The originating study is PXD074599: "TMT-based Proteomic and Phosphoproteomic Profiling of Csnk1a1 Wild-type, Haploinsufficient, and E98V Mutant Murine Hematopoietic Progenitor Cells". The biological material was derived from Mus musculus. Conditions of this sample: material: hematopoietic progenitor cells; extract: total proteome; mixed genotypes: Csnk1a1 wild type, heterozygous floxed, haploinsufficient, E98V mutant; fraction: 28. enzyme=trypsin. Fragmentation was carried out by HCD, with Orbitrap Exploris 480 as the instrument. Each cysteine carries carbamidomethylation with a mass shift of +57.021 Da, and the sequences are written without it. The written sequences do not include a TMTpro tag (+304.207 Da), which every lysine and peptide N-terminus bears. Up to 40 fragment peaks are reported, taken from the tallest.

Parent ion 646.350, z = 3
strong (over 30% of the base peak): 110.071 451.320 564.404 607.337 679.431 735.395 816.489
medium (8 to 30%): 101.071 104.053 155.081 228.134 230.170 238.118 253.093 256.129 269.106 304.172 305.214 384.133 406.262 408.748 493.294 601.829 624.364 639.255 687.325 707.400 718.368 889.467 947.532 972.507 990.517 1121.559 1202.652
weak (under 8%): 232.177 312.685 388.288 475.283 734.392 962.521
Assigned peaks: 735.40 = b4 | 110.07 = Imm-H | 679.43 = y3 | 564.40 = y2 | 607.34 = b3 | 451.32 = y1 | 816.49 = y4 | 707.40 = a4 | 408.75 = y4++ | 406.26 = b1 | 253.09 = int(HD) | 1202.65 = y8 | 990.52 = b7 | 493.29 = b2 | 256.13 = int(PGT) | 687.33 = b10++ | 639.26 = int(PGTMHD) | 305.21 = whole tag | 101.07 = Imm-Q | 601.83 = y8++ | 238.12 = int(PGT-H2O) | 155.08 = int(PG) | 1121.56 = b8 | 947.53 = y5 | 889.47 = b6 | 384.13 = int(MHD) | 972.51 = b7-H2O | 104.05 = Imm-M | 269.11 = int(MH) | 718.37 = b4-NH3 | 962.52 = a7 | 475.28 = b2-H2O
Best match: TSNQPGTMHDLK
Confidence in the match: firm, 99%
Competing matches: n/a
Modified residues: only the fixed ones
Formula: C70[13C]14H139N19[15N]4O26S
Calculated mass: 1936.0333 Da
Share of listed intensity explained: 91%
Bonds covered: 10 of 11
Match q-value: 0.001
Neutral mass: 1936.028 Da
Stretches of unproven order: P5-G6